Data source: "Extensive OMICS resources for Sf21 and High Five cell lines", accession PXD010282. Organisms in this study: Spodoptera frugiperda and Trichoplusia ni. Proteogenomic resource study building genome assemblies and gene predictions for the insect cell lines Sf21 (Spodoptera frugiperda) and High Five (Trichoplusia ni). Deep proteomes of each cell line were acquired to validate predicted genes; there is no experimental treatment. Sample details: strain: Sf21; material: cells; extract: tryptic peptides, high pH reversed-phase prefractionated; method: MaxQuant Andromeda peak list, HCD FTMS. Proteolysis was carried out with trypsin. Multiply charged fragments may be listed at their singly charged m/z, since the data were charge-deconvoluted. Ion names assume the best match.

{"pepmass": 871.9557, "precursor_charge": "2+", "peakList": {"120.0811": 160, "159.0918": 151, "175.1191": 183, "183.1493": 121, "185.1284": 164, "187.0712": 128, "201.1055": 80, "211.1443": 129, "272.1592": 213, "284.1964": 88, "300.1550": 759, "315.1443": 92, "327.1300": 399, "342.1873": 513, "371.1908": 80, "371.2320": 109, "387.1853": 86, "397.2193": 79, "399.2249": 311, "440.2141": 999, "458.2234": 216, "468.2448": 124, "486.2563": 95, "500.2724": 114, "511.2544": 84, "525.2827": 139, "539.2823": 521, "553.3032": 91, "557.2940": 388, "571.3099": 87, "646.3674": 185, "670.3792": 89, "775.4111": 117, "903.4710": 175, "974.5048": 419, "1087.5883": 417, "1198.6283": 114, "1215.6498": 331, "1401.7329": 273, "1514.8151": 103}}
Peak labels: 175.1191: y1, 646.3674: y6, 775.4111: y7, 903.4710: y8, 974.5048: y9, 1087.5883: y10, 1215.6498: y11, 1401.7329: y12, 1514.8151: y13, 342.1873: b3, 1198.6283: y11-17, 201.1055: a2, 525.2827: int. PLWQ, 120.0811: imm. F, 159.0918: imm. W
Proposed sequence: MPLWQLAQEAGPFVR
Estimated probability: 99%
Alternatives: none in contention
Mods: none | Theoretical neutral mass: 1741.8974 Da | Precursor error: -0.3 ppm | Intensity explained: 38% | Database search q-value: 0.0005 | Measured neutral mass: 1741.897 Da | Order not shown by the fragments: M1-P2, A10-V14